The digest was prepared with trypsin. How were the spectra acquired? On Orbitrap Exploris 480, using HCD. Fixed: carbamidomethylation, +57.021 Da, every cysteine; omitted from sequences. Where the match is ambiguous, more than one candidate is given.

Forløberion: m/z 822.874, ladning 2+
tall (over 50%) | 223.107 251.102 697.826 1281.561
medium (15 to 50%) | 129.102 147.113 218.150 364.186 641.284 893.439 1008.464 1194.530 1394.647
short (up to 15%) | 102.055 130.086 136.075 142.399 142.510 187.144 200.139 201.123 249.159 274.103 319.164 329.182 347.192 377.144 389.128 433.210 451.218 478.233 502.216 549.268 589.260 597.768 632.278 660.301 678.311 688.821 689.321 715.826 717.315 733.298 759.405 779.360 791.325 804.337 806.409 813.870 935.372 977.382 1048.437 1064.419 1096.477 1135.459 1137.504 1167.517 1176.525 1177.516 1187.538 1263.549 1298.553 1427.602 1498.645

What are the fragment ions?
{"y1 +K": 147.113, "y2 +A": 218.150, "y3 +E": 347.192, "y4 +M": 478.233, "y5 +A": 549.268, "y6 +E": 678.311, "y7 +K": 806.409, "y8 +S": 893.439, "y9 +D": 1008.464, "y10 +E": 1137.504, "y11 +G": 1194.530, "y11++": 597.768, "y12 +S": 1281.561, "y12++": 641.284, "y13 +I": 1394.647, "y13++": 697.826, "y14++ +Y": 779.360, "b2 +SY": 251.102, "b3 +I": 364.186, "b4 +S": 451.218, "b10": 1096.477, "b11 +A": 1167.517, "b12 +M": 1298.553, "b13 +E": 1427.602, "b14 +A": 1498.645, "y1-H2O": 129.102, "y1-NH3": 130.086, "y2-H2O": 200.139, "y2-NH3": 201.123, "y3-H2O": 329.182, "y6-H2O": 660.301, "y11-H2O": 1176.525, "y11-NH3++": 589.260, "y12-H2O": 1263.549, "y12-H2O++": 632.278, "y13-H2O++": 688.821, "b4-H2O": 433.210, "a2": 223.107, "p-H2O++": 813.870, "int. SGE": 274.103, "int. SGED": 389.128, "immonium E": 102.055, "immonium Y": 136.075, "y13-H2O++ isotope": 689.321}

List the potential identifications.
SYISGEDSKEAMEAK, 0.99

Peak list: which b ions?
b2, b3, b4, b10, b11, b12, b13 and b14.

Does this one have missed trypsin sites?
Yes: after K9 (1 in all).

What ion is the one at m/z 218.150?
Peak at m/z 218.150, assigned y2: the last 2 residues (AK), charge 1+.